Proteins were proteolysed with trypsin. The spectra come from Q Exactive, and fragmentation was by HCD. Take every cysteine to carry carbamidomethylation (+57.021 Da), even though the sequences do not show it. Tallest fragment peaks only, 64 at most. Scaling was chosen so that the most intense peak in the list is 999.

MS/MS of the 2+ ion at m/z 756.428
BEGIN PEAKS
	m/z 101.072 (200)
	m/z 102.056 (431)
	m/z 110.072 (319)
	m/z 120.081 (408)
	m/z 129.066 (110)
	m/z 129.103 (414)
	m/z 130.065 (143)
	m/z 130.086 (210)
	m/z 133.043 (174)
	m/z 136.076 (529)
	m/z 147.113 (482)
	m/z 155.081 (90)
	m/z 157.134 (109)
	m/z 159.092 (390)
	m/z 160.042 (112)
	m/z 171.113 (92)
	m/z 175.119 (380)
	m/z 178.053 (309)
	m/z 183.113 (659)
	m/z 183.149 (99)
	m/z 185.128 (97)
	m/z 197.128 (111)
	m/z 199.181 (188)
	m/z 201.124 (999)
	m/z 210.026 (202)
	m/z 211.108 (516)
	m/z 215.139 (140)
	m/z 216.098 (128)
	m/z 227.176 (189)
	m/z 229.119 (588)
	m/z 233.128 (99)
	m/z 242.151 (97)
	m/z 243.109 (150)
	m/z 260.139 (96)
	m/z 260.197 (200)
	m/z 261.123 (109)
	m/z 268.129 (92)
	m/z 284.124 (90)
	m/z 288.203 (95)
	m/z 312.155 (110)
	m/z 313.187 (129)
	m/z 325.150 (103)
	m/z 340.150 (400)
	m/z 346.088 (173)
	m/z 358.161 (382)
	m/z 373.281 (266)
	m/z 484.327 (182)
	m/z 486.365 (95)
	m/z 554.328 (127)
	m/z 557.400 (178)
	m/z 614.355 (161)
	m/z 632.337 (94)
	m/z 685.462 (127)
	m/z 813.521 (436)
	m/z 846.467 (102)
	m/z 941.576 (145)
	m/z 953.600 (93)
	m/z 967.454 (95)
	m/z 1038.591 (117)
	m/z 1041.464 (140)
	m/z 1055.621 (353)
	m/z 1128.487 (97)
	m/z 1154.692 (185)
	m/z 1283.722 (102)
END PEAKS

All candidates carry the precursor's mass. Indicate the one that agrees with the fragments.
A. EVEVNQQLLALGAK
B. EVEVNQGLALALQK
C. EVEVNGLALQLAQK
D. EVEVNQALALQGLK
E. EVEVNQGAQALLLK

E. In terms of matched b and y ions, the counts are 9 for A, 8 for B, 7 for C, 9 for D and 13 for E.

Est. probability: 99%
Peak annotations:
ion	m/z
imm Q	101.072
a1	102.056
internal GA	129.066
y1-H2O	129.103
y1-NH3	130.086
y1	147.113
internal AL-CO	157.134
internal AL	185.128
internal LL-CO	199.181
a2	201.124
b2-H2O	211.108
internal LL	227.176
b2	229.119
internal NQ	243.109
y2	260.197
internal QAL	313.187
b3-H2O	340.150
b3	358.161
y3	373.281
y4	486.365
y5	557.400
y6	685.462
y8	813.521
y9	941.576
y10-NH3	1038.591
y10	1055.621
y11	1154.692
y12	1283.722